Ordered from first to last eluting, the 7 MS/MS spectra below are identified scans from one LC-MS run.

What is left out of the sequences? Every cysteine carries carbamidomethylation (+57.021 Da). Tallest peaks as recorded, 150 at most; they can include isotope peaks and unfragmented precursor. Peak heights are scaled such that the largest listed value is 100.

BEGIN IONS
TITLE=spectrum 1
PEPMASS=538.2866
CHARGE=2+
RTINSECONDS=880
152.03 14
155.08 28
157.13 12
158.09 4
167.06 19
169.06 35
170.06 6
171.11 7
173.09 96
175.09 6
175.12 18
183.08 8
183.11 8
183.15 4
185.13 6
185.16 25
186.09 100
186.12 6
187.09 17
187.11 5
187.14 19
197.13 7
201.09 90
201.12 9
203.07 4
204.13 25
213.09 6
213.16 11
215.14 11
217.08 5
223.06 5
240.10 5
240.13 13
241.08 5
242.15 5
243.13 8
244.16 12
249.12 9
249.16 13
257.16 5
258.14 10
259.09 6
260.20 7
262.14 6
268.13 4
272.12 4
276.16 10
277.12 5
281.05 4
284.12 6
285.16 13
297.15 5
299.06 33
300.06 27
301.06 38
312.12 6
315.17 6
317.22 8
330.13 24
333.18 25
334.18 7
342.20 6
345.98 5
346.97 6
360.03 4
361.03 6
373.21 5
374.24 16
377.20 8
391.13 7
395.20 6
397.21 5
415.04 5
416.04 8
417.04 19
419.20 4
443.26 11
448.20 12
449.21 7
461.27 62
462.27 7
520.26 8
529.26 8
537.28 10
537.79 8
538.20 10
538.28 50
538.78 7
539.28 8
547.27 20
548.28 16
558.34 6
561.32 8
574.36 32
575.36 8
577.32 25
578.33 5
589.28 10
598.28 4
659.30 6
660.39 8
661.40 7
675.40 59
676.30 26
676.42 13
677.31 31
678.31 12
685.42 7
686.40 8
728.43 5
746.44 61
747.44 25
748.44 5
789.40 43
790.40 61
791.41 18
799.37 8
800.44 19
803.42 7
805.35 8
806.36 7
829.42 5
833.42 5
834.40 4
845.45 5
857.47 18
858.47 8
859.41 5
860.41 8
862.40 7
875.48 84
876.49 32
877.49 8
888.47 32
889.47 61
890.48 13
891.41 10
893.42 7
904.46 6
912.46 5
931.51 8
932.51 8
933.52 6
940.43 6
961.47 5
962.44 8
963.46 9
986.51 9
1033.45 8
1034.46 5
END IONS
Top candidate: AEEATISGGLK - 0.99
Explained intensity: 34%
Protein match: Calnexin homolog 1-like precursor (LOC107773601, A0A077DBL4)
Residues: 416-426
Peak identities:
| m/z | ion |
|---|---|
| 173.09 | a2 |
| 201.09 | b2 |
| 875.48 | y9 |
| 461.27 | y5 |
| 746.44 | y8 |
| 675.40 | y7 |
| 538.28 | p++ |
| 574.36 | y6 |
| 876.49 | y9 isotope |
| 747.44 | y8 isotope |
| 330.13 | b3 |
| 857.47 | y9-H2O |
| 374.24 | y4 |
| 240.13 | internal ISG-H2O |
| 443.26 | y5-H2O |
| 258.14 | internal ISG |
| 986.51 | y10-H2O |
| 858.47 | y9-H2O isotope |
| 183.08 | b2-H2O |
| 877.49 | y9 2nd isotope |
| 317.22 | y3 |
| 575.36 | y6 isotope |
| 462.27 | y5 isotope |
| 260.20 | y2 |
| 315.17 | internal ISGG |
| 312.12 | b3-H2O |
| 728.43 | y8-H2O |
| 748.44 | y8 2nd isotope |

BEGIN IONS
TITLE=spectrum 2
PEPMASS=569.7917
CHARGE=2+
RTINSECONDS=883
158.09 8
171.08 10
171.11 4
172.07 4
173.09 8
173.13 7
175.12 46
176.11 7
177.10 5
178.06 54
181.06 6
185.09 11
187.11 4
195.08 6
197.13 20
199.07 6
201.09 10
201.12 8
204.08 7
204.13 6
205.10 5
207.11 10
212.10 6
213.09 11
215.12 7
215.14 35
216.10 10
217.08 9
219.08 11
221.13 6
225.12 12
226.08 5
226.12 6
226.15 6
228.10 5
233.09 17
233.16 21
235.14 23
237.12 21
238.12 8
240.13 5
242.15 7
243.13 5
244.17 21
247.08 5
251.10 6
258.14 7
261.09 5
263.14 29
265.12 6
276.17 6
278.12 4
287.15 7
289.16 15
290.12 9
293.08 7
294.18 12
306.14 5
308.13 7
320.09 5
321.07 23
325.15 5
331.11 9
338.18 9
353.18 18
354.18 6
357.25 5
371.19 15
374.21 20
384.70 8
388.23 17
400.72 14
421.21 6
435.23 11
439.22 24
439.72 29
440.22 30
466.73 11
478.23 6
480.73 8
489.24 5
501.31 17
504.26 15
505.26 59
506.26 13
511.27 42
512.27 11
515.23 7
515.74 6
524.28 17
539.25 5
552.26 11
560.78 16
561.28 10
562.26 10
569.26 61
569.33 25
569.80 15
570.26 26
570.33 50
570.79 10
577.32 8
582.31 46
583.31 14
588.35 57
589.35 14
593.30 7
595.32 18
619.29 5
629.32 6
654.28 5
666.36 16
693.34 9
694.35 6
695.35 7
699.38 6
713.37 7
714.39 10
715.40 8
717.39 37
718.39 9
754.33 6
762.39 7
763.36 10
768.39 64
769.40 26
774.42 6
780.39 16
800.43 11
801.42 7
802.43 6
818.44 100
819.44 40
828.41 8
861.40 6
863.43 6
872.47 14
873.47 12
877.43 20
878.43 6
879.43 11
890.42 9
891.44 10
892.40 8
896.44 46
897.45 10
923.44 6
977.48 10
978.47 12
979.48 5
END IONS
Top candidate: ELQWAHAQR - 0.99
Explained intensity: 23%
Peak identities:
| m/z | ion |
|---|---|
| 768.39 | y6 |
| 175.12 | y1 |
| 582.31 | y5 |
| 896.44 | y7 |
| 511.27 | y4 |
| 215.14 | a2 |
| 440.22 | y7-NH3++ |
| 769.40 | y6 isotope |
| 374.21 | y3 |
| 353.18 | b3-H2O |
| 560.78 | p-H2O++ |
| 371.19 | b3 |
| 583.31 | y5 isotope |
| 225.12 | b2-H2O |
| 879.43 | y7-NH3 |
| 512.27 | y4 isotope |
| 561.28 | p-H2O++ isotope |
| 897.45 | y7 isotope |
| 158.09 | y1-NH3 |
| 384.70 | y6++ |
| 243.13 | b2 |
Probable second peptide in the scan: CCTESLVNR, 2+, precursor 569.75. Ions: y2 289.16, b2 321.07, y3 388.23, y4 501.31, y5 588.35, y6 717.39, y7 818.44, y8 978.47

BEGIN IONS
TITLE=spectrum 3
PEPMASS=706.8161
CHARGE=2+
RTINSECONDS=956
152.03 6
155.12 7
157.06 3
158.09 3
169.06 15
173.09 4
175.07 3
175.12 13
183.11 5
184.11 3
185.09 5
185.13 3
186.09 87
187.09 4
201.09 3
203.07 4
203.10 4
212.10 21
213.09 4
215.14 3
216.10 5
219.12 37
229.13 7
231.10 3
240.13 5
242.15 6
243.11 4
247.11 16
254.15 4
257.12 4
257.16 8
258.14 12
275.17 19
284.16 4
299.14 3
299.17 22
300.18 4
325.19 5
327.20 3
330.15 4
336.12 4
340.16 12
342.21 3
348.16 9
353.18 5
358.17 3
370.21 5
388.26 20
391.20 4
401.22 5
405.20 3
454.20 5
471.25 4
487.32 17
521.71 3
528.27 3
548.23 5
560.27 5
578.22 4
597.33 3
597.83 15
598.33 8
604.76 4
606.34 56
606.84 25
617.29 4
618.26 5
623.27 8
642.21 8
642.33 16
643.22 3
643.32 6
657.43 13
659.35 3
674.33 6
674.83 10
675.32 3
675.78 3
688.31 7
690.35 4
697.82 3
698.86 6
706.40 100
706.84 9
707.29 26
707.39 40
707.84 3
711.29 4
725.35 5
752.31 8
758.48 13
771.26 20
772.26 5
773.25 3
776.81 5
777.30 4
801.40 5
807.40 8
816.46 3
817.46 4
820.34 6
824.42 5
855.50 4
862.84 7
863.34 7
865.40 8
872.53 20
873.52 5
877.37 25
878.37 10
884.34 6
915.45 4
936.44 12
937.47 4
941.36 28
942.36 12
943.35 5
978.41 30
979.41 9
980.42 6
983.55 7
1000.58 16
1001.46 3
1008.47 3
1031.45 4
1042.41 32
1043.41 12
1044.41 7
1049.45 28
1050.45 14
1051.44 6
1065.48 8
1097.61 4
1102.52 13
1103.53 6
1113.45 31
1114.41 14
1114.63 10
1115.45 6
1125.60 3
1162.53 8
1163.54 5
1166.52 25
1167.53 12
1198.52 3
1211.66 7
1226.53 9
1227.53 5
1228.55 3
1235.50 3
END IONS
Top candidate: GQIATGIECCM(+15.99)R picked at isotope +1 - 0.90
Explained intensity: 33%
Peak identities:
| m/z | ion |
|---|---|
| 186.09 | b2 |
| 1042.41 | y8 |
| 1113.45 | y9 |
| 978.41 | y8-CH4SO |
| 941.36 | y7 |
| 1049.45 | y9-CH4SO |
| 877.37 | y7-CH4SO |
| 299.17 | b3 |
| 771.26 | y5 |
| 169.06 | b2-NH3 |
| 1050.45 | y9-CH4SO isotope |
| 175.12 | y1 |
| 1043.41 | y8 isotope |
| 942.36 | y7 isotope |
| 878.37 | y7-CH4SO isotope |
| 1226.53 | y10 |
| 979.41 | y8-CH4SO isotope |
| 1162.53 | y10-CH4SO |
| 642.21 | y4 |
| 1044.41 | y8 2nd isotope |
| 820.34 | y6-CH4SO |
| 980.42 | y8-CH4SO 2nd isotope |
| 884.34 | y6 |
| 772.26 | y5 isotope |
| 1163.54 | y10-CH4SO isotope |
| 370.21 | b4 |
| 1227.53 | y10 isotope |
| 548.23 | y9-H2O++ |
| 353.18 | b4-NH3 |
| 187.09 | b2 isotope |
| 604.76 | y10-H2O++ |
| 300.18 | b3 isotope |
| 578.22 | y4-CH4SO |
| 471.25 | b5 |
| 342.21 | a4 |
| 158.09 | a2 |
| 643.22 | y4 isotope |
| 521.71 | y8++ |
Probable second peptide in the scan: SDPNQNTGIVIQK, 2+, precursor 707.37. Ions: b2 203.07, y2 275.17, y3 388.26, y4 487.32, y6 657.43, y7 758.48, y9 1000.58

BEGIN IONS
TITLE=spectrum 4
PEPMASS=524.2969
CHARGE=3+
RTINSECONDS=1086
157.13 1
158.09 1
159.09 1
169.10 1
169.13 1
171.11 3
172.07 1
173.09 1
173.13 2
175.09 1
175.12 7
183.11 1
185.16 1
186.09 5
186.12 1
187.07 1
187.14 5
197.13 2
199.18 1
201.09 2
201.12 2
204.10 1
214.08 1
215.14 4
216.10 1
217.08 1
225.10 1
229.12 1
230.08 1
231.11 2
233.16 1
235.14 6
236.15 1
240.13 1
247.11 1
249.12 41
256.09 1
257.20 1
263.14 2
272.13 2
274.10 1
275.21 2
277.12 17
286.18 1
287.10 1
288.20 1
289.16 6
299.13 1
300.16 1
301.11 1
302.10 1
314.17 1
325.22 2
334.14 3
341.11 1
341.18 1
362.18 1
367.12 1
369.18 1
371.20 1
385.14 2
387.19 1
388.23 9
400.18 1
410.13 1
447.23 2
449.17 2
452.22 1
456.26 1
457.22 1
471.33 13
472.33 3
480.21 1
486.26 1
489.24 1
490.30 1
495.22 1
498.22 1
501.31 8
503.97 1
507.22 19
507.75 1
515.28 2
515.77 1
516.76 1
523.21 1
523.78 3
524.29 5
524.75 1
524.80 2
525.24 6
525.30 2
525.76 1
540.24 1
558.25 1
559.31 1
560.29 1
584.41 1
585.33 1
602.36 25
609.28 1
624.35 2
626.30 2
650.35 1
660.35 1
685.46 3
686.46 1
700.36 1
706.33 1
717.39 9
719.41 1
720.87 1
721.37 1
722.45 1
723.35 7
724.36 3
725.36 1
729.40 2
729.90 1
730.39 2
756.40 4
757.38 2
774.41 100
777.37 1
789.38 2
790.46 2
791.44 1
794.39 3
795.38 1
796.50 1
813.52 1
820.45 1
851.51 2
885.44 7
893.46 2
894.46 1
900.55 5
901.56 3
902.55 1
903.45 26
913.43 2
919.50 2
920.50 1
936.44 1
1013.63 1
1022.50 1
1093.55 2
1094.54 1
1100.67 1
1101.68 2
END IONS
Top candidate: LGNDASISQTIPVKK - 0.90
Explained intensity: 9%
Peak identities:
| m/z | ion |
|---|---|
| 471.33 | y4 |
| 900.55 | y8 |
| 685.46 | y6 |
| 472.33 | y4 isotope |
| 171.11 | b2 |
| 901.56 | y8 isotope |
| 275.21 | y2 |
| 729.40 | y14++ |
| 1100.67 | y10 |
| 584.41 | y5 |
| 686.46 | y6 isotope |
| 558.25 | b6 |
| 1013.63 | y9 |
| 813.52 | y7 |
| 540.24 | b6-H2O |
| 796.50 | y7-NH3 |
| 257.20 | y2-H2O |
| 400.18 | b4 |

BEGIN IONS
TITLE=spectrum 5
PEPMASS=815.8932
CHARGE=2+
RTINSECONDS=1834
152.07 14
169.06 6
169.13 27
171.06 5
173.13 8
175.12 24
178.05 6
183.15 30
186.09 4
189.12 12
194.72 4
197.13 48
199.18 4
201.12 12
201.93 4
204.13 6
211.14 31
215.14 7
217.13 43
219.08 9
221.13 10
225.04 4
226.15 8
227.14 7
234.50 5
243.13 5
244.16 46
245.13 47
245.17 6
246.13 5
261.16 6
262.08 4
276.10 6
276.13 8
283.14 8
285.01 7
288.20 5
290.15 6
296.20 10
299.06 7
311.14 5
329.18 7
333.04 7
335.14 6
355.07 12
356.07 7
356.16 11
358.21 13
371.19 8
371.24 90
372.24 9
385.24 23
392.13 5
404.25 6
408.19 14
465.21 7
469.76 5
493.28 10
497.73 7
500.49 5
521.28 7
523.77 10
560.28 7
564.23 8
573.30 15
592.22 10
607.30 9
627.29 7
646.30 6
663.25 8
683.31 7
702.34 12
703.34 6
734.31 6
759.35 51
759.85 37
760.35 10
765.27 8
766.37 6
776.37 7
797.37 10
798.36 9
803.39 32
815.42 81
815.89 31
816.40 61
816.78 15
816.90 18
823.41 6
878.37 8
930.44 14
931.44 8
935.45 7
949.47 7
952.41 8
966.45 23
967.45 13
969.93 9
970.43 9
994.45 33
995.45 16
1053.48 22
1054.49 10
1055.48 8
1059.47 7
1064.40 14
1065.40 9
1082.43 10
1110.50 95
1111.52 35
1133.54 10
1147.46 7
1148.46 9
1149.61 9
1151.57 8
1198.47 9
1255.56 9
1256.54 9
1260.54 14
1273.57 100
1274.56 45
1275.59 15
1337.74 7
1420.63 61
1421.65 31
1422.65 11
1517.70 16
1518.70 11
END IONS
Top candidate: IPFYGSYTESDPVR - 0.99
Explained intensity: 51%
Peak identities:
| m/z | ion |
|---|---|
| 1273.57 | y11 |
| 1110.50 | y10 |
| 371.24 | y3 |
| 1420.63 | y12 |
| 759.35 | y13++ |
| 197.13 | internal PV |
| 245.13 | internal PF |
| 217.13 | internal PF-CO |
| 759.85 | y13++ isotope |
| 803.39 | y7 |
| 815.89 | p++ |
| 211.14 | b2 |
| 1421.65 | y12 isotope |
| 183.15 | a2 |
| 169.13 | internal PV-CO |
| 175.12 | y1 |
| 966.45 | y8 |
| 1053.48 | y9 |
| 1517.70 | y13 |
| 573.30 | y5 |
| 1260.54 | b11 |
| 408.19 | internal PFY |
| 358.21 | b3 |
| 702.34 | y6 |
| 1422.65 | y12 2nd isotope |
| 1518.70 | y13 isotope |
| 1054.49 | y9 isotope |
| 760.35 | y13++ 2nd isotope |
| 493.28 | a4 |
| 1255.56 | y11-H2O |
| 1256.54 | y11-NH3 |
| 372.24 | y3 isotope |
| 283.14 | internal FY-CO |
| 560.28 | b5-H2O |
| 465.21 | internal PFYG |
| 521.28 | b4 |
| 703.34 | y6 isotope |
| 311.14 | internal FY |
| 246.13 | internal PF isotope |
Probable second peptide in the scan: NM(+15.99)CGIATCASYPVVA, 2+, precursor 815.36. Ions: y2 189.12, b2 262.08, y4 385.24, b5 592.22, y9 967.45, y11 1151.57

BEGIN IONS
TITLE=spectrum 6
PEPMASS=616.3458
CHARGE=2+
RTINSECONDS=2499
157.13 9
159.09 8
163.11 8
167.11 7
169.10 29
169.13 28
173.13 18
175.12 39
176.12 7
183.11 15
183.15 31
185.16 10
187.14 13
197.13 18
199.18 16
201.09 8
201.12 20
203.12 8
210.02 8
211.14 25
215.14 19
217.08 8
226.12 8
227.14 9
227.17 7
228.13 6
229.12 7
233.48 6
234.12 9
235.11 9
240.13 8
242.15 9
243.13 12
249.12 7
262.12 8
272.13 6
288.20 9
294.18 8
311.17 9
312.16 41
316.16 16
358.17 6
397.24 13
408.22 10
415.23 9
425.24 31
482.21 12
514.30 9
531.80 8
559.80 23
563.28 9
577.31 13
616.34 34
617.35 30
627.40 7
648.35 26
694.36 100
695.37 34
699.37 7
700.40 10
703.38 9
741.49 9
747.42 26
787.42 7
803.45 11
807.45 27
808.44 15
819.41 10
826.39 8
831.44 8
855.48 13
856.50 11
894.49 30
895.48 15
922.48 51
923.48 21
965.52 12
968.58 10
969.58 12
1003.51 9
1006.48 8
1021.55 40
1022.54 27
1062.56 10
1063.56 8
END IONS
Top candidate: LPVDLPGFAFR - 0.99
Explained intensity: 37%
Peak identities:
| m/z | ion |
|---|---|
| 694.36 | y6 |
| 922.48 | y8 |
| 312.16 | internal PVD |
| 1021.55 | y9 |
| 175.12 | y1 |
| 695.37 | y6 isotope |
| 425.24 | b4 |
| 183.15 | a2 |
| 807.45 | y7 |
| 211.14 | b2 |
| 559.80 | y10++ |
| 923.48 | y8 isotope |
| 397.24 | a4 |
| 415.23 | internal LPGF |
| 176.12 | y1 isotope |

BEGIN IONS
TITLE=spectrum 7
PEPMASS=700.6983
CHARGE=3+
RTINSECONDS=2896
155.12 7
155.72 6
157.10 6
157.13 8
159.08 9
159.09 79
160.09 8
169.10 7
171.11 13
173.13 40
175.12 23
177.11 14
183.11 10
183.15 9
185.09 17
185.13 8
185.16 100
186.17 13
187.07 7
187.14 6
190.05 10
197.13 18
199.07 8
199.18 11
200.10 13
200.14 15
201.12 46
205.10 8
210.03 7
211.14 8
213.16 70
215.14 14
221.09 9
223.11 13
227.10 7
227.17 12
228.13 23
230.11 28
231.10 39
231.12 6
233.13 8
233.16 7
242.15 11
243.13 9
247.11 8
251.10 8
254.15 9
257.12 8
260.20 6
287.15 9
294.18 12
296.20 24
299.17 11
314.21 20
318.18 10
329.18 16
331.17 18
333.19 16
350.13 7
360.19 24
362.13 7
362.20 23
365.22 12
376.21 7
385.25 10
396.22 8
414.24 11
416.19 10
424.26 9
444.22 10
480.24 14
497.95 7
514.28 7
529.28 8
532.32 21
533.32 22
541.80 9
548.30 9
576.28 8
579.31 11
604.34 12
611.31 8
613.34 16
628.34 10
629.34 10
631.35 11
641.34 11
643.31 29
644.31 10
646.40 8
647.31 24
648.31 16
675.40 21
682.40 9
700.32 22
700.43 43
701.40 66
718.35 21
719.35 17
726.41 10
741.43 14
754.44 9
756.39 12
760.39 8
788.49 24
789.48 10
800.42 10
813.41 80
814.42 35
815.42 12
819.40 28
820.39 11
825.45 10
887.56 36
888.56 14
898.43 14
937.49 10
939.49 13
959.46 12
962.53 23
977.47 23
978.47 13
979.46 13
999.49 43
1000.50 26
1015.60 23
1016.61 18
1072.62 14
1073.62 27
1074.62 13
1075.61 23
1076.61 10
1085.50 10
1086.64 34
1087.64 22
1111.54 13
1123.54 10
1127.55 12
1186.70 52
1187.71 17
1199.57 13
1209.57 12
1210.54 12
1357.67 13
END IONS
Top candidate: IVM(+15.99)IGTLTGAQWGIYDAFK - 0.99
Explained intensity: 29%
Peak identities:
| m/z | ion |
|---|---|
| 185.16 | a2 |
| 813.41 | y7 |
| 159.09 | imm W |
| 213.16 | b2 |
| 999.49 | y8 |
| 814.42 | y7 isotope |
| 643.31 | y5 |
| 230.11 | internal TGA |
| 1000.50 | y8 isotope |
| 296.20 | b3-CH4SO |
| 360.19 | b3 |
| 613.34 | b6-H2O |
| 480.24 | y4 |
| 186.17 | a2 isotope |
| 294.18 | y2 |
| 1127.55 | y9 |
| 365.22 | y3 |
| 815.42 | y7 2nd isotope |
| 756.39 | y6 |
| 631.35 | b6 |
| 644.31 | y5 isotope |
| 183.11 | y3++ |
| 726.41 | b7-H2O |
| 160.09 | imm W isotope |
| 257.12 | internal GAQ |
| 350.13 | internal YDA |
| 231.12 | internal TGA isotope |
Probable second peptide in the scan: LSIAQVLTVISQK, 2+, precursor 700.43. Ions: b2 201.12, b3 314.21, y3 362.20, b4 385.25, y6 675.40, y7 788.49, y10 1086.64

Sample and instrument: The sample was sourced from Nicotiana benthamiana. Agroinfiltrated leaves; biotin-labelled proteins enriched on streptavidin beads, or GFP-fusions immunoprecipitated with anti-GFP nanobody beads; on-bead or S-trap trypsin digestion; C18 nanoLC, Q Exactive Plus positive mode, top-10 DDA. Peptides were generated by digestion with trypsin. Dissociation method: HCD.